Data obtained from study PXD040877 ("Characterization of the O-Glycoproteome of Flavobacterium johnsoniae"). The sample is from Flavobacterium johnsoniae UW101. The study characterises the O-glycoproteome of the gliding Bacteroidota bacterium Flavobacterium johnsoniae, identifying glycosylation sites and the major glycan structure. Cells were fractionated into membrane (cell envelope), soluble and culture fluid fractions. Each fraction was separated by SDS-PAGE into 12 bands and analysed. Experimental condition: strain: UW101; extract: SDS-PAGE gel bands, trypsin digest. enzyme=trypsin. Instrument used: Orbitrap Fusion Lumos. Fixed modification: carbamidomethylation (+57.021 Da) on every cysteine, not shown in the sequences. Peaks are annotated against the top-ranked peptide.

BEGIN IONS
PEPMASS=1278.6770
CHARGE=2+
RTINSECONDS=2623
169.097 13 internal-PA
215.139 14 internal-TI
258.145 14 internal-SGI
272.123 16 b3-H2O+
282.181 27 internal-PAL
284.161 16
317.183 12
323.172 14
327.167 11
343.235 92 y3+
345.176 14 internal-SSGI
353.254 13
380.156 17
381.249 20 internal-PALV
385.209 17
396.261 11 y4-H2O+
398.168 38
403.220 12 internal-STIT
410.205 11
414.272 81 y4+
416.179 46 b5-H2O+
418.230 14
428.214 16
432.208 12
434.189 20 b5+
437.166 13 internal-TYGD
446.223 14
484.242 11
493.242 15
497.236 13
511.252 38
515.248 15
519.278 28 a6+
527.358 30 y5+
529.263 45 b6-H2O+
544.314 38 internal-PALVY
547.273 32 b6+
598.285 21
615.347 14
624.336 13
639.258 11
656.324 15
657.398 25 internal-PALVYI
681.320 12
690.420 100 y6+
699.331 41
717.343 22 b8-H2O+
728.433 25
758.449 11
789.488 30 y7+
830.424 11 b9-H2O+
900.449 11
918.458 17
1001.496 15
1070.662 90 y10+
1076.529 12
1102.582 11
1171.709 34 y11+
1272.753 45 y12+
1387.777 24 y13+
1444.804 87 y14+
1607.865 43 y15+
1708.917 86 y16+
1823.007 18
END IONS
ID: TTSSGISTITYGDTTPALVYIAPVK
Estimated probability: 99%
Modified residues: none
Matched intensity: 68%
Bonds covered: 14 of 24
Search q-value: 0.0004
Precursor neutral mass: 2555.339 Da
Termini: one end was not made by the enzyme
Residues whose order the peaks leave open: T1-G5, S7-I9, P16-L18, P23-K25